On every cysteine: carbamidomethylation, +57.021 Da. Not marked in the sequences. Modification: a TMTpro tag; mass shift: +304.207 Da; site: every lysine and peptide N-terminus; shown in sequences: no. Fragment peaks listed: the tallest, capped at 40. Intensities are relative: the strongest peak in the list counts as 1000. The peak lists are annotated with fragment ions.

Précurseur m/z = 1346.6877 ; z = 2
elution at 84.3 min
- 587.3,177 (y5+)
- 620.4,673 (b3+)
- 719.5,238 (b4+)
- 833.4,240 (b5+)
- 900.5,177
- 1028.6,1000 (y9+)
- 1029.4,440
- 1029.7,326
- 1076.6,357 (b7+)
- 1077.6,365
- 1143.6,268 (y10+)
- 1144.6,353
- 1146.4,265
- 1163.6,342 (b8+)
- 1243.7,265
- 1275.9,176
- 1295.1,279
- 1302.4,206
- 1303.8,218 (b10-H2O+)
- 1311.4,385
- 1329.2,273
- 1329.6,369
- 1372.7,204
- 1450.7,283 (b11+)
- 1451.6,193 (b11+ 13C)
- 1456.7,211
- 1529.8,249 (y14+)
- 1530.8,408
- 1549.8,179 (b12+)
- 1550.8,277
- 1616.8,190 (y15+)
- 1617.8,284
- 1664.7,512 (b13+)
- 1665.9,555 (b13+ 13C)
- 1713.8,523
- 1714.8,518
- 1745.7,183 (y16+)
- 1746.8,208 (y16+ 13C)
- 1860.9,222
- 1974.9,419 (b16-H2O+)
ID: SIDVNNESGTEVDEQAILDIAR
Conf.: 90%
Alternatives: -
Elemental formula: C106[13C]7H187N29[15N]2O44; Calculated monoisotopic mass: 2691.3524 Da; Precursor mass error: +3.1 ppm; Source protein: Endoribonuclease YbeY (ybeY, A0A291Q863); Position in protein: 2-23; Protein's organism: Streptomyces formicae; Observed mass: 2691.361 Da

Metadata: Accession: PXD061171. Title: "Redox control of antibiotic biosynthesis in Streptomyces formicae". Taxonomy: Streptomyces formicae. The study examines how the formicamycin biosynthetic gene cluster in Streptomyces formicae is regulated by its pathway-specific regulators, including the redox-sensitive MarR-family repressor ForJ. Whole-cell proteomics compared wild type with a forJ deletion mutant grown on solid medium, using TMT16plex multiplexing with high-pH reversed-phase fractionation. The proteins had been digested by trypsin. Instrument = Orbitrap Eclipse; fragmentation = CID. Low-resolution MS/MS; allow 0.5 m/z on fragment masses.